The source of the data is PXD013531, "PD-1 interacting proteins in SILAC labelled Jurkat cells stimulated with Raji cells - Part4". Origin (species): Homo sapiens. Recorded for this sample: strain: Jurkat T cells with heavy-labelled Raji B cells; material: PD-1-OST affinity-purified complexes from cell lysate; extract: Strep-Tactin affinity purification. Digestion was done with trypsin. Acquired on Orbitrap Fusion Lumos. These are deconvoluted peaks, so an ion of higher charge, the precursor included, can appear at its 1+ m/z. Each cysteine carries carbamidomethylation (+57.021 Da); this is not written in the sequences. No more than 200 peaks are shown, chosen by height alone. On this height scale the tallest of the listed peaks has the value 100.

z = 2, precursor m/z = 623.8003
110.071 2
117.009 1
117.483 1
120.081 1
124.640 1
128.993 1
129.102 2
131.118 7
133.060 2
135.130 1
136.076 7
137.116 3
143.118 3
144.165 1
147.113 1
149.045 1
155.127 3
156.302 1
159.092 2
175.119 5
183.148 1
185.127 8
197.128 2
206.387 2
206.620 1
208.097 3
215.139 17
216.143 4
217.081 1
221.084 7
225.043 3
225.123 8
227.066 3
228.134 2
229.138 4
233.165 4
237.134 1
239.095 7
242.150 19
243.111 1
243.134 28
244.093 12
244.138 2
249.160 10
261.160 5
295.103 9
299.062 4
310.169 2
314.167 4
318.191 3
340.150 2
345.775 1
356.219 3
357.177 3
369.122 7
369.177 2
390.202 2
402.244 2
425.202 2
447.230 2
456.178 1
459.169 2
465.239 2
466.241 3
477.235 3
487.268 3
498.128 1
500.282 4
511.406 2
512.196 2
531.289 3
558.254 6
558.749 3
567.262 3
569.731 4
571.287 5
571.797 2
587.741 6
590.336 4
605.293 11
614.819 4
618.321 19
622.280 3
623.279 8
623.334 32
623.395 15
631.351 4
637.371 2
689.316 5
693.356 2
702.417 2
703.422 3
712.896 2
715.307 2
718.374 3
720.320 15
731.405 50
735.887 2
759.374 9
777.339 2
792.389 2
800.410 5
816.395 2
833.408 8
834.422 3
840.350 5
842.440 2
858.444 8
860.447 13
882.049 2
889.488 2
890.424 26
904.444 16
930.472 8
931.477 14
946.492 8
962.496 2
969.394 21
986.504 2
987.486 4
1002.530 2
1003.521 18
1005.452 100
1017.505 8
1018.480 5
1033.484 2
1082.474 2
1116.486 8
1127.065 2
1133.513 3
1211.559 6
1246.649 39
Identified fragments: immonium Y (136.076), y1 (185.127), b2-NH3 (225.123), b2 (242.150), y2 (314.167), b3-NH3 (340.150), b3 (357.177), y3 (477.235), y9-H2O++ (558.254), y9-NH3++ (558.749), y9++ (567.262), y4 (605.293), y5 (720.320), y6 (833.408), y7 (890.424), y8 (1005.452), y9-NH3 (1116.486), y9 (1133.513)
Likeliest peptide: LQDGLDQYER(+10) [near certain]
Modifications: a heavy SILAC label on R10 | Formula: C46[13C]6H81N11[15N]4O20 | Precursor error: -0.4 ppm | Matched intensity: 28% | Bonds covered: 9 of 9 | Protein: Armadillo-like helical domain-containing protein 3 (ARMH3, Q5T2E6) | Protein positions: 636-645 | Protein's organism: Homo sapiens | Neutral mass: 1245.586 Da